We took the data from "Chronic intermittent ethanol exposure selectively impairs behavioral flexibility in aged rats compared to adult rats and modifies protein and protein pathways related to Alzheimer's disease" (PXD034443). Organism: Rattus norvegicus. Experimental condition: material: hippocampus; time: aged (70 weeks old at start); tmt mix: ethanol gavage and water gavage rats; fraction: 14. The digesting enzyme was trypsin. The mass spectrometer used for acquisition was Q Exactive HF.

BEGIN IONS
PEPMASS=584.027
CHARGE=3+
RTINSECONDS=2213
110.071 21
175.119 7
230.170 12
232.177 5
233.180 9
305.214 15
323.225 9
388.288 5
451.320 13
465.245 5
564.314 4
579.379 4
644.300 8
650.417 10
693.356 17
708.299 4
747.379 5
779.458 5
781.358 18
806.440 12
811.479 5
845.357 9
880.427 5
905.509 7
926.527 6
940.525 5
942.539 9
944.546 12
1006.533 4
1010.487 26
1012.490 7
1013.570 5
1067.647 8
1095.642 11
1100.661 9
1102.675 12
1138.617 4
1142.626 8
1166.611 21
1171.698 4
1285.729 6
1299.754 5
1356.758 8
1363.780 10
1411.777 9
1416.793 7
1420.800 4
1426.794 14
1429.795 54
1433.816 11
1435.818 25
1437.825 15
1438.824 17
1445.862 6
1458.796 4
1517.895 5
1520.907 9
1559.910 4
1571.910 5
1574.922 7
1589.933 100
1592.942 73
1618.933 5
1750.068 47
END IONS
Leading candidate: [TMTpro]-SK[TMTpro]FEAQK[TMTpro] [0.90]
Modifications: a TMTpro tag on the N-terminus, a TMTpro tag on K2 and a TMTpro tag on K7; Backbone bonds with an ion: 5 of 6
Matched peaks:
305.214	whole tag
451.320	y1
579.379	y2
650.417	y3
779.458	y4
926.527	y5
1100.661	b4
1171.698	b5
1299.754	b6
1750.068	precursor